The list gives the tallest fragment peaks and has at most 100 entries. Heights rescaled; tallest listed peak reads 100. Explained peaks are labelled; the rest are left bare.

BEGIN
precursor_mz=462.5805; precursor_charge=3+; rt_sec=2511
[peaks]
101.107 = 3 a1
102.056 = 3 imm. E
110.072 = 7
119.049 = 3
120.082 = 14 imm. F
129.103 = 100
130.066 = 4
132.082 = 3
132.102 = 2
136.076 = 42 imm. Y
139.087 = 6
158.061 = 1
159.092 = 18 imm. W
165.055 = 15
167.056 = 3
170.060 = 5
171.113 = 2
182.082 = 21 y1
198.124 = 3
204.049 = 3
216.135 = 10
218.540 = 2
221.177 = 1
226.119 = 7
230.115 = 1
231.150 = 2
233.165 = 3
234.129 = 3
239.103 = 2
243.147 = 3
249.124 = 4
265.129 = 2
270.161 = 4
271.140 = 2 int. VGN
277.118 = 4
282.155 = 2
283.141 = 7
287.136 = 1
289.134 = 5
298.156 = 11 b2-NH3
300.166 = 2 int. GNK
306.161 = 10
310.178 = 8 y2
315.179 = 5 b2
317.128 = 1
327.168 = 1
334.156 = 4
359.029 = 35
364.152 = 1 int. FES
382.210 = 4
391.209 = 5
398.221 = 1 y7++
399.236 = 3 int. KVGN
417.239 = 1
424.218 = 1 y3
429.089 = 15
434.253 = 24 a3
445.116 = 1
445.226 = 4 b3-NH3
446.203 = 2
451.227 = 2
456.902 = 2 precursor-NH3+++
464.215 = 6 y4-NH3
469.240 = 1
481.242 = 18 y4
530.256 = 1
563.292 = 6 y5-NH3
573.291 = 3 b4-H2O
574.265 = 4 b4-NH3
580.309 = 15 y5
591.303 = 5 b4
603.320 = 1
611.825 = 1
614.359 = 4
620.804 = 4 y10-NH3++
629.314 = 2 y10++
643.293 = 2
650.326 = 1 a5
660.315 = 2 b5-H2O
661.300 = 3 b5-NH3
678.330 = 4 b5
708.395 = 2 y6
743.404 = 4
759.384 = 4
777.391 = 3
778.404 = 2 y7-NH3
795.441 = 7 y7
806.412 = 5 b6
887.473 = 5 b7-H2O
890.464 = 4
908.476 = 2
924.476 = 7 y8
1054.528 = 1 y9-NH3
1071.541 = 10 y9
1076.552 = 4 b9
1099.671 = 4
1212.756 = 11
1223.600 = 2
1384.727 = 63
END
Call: KWFESKVGNKY
Estimated confidence: firm
Error: +4.1 ppm
Intensity explained: 41%
Cleavages seen: 10 of 10
Organism: Homo sapiens
Observed mass: 1384.720 Da
Order taken from the database: none

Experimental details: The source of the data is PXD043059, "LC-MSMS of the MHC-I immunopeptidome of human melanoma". The sample was sourced from Homo sapiens. Recorded for this sample: extract: MHC class I immunoprecipitated peptides. Which protease was used? None; the peptides were measured undigested. For these measurements the instrument was orbitrap.